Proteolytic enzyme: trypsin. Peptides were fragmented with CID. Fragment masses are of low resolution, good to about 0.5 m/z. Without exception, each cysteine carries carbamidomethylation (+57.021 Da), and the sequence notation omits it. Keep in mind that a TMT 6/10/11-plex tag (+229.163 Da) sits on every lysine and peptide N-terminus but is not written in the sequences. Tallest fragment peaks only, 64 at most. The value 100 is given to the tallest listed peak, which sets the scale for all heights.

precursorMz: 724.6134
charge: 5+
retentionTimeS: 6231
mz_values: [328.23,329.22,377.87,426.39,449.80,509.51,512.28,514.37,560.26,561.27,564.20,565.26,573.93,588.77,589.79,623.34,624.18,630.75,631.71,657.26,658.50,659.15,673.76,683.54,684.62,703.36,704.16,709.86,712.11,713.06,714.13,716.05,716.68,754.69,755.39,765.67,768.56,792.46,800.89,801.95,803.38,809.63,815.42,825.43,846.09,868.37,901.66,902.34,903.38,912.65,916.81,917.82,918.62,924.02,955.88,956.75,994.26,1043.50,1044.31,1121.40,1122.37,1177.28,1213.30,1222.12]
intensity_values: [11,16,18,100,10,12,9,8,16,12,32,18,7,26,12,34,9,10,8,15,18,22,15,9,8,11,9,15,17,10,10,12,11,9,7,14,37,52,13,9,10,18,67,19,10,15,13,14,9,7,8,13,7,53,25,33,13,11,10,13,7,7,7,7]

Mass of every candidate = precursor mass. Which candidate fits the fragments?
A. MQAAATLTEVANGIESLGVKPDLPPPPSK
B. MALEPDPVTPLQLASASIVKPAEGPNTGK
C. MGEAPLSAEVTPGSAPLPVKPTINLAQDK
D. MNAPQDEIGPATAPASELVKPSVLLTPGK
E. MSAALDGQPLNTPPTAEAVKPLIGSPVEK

Choice A (MQAAATLTEVANGIESLGVKPDLPPPPSK). Matches among the b and y ions: 22 for A, 1 for B, 4 for C, 4 for D and 4 for E.

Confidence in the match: near certain
Assigned peaks: 657.26 = y4, 329.22 = y4^2+, 377.87 = y5^2+, 426.39 = y6^2+, 588.77 = y9^2+, 673.76 = y15^3+, 768.56 = y18^3+, 868.37 = y21^3+, 803.38 = b6, 573.93 = b9^2+, 623.34 = b10^2+, 800.89 = b14^2+, 994.26 = b18^2+, 1043.50 = b19^2+, 1222.12 = b20^2+, 956.75 = b17-H2O^2+, 1213.30 = b20-H2O^2+, 560.26 = y3 or b3